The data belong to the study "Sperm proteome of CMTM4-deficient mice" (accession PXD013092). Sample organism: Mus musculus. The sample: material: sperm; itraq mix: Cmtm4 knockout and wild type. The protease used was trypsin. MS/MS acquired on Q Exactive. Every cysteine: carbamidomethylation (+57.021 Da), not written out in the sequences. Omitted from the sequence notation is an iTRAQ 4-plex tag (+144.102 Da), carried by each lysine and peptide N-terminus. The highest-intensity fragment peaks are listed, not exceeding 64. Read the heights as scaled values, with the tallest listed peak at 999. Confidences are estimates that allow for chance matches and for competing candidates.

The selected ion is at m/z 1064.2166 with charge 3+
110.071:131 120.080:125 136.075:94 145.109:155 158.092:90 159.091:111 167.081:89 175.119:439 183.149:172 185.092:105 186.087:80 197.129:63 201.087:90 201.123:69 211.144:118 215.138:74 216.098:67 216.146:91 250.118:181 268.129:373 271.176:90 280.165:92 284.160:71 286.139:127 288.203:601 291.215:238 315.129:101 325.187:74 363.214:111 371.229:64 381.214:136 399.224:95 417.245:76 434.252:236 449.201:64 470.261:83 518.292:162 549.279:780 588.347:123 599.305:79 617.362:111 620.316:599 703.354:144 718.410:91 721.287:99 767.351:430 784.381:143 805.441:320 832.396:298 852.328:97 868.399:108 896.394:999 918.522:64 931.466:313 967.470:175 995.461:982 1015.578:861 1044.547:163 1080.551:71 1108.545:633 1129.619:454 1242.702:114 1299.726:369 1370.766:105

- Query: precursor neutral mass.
  The value is 3189.628 Da, the product of (m/z − 1.00728) and 3.

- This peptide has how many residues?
  The peptide has 29 residues.

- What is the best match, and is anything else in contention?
  1. AFADAM[Oxidation]EVIPSTLAENAGLNPISTVTELR [99%]

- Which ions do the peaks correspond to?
  120.08 is immonium F | 145.11 is whole tag | 158.09 is y1-NH3 | 167.08 is int PS-H2O | 175.12 is y1 | 183.15 is int IP-CO | 185.09 is int PS | 186.09 is int NA | 197.13 is int TL-H2O | 201.09 is int AE | 201.12 is int IS | 211.14 is int IP | 215.14 is int TL | 216.15 is b1 | 268.13 is int PST-H2O | 271.18 is y2-NH3 | 286.14 is int PST | 288.20 is y2 | 315.13 is int AEN | 325.19 is int LNP | 363.21 is b2 | 399.22 is int IPST | 417.25 is y3 | 434.25 is b3 | 470.26 is int PSTLA | 518.29 is y4 | 549.28 is b4 | 599.31 is int PSTLAE | 617.36 is y5 | 620.32 is b5 | 703.35 is b6-CH4SO | 718.41 is y6 | 767.35 is b6 | 805.44 is y7 | 832.40 is b7-CH4SO | 868.40 is a7 | 896.39 is b7 | 918.52 is y8 | 931.47 is b8-CH4SO | 967.47 is a8 | 995.46 is b8 | 1015.58 is y9 | 1044.55 is b9-CH4SO | 1080.55 is a9 | 1108.55 is b9 | 1129.62 is y10 | 1242.70 is y11 | 1299.73 is y12 | 1370.77 is y13

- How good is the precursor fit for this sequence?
  The expected m/z is 1064.2189, making the error -2.2 ppm.

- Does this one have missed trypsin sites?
  It has none.

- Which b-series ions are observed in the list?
  b1, b2, b3, b4, b5, b6, b7, b8 and b9.

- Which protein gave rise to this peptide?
  T-complex protein 1 subunit delta (Cct4, P80315), residues 453 to 481.